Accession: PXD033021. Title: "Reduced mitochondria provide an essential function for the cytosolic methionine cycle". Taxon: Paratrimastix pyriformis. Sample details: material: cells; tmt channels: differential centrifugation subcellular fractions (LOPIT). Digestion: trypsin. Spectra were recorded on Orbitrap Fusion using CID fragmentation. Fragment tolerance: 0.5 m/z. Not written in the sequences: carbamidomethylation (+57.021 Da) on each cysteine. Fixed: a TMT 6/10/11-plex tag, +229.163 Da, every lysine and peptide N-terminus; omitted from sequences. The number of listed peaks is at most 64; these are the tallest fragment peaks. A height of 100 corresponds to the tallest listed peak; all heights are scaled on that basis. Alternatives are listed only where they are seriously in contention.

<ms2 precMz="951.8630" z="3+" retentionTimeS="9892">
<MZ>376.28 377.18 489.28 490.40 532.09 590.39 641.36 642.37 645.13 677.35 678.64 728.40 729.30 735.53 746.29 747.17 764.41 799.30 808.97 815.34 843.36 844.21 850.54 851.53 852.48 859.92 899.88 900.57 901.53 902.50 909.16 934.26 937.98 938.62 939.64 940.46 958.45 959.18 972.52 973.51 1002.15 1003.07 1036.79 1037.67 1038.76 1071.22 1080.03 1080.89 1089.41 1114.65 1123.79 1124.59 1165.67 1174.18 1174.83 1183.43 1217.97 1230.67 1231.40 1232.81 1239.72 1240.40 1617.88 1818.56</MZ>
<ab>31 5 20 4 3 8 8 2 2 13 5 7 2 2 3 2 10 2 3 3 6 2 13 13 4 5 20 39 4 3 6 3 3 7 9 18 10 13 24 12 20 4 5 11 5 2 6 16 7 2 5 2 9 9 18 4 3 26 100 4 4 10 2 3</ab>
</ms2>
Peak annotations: y1 +K at 376.28; y2 +I at 489.28; y3 +T at 590.39; y4 +S at 677.35; y5 +S at 764.41; y6 +S at 851.53; y7 +S at 938.62; y8 +V at 1037.67; b5 at 843.36; b6 +E at 972.52; b12++ at 808.97; b14++ +TV at 909.16; b15++ +V at 958.45; b16++ +S at 1002.15; b21++ at 1239.72; b13-H2O++ at 850.54; b14-H2O++ at 899.88; b18-H2O++ at 1080.03; b20-H2O++ at 1174.18; b21-H2O++ at 1230.67; y1 iso1 at 377.18; y2 iso1 at 490.40; b5 iso1 at 844.21; y6 iso1 at 852.48; b6 iso1 at 973.51; y8 iso1 at 1038.76
ID: LCNILEPFTGELTVVSSSSTIK
Match confidence: probable
Modified residues: only the fixed ones
Formula: C121[13C]8H215N27[15N]2O40S
Precursor mass error: +2.1 ppm
Explained intensity: 47%
Bonds covered: 11 of 21
Protein: Down syndrome critical region protein 3 (DSCR3) (PAPYR_66, A0ABQ8UVG4)
Position in protein: 218-239
Species: Paratrimastix pyriformis
Observed mass: 2852.567 Da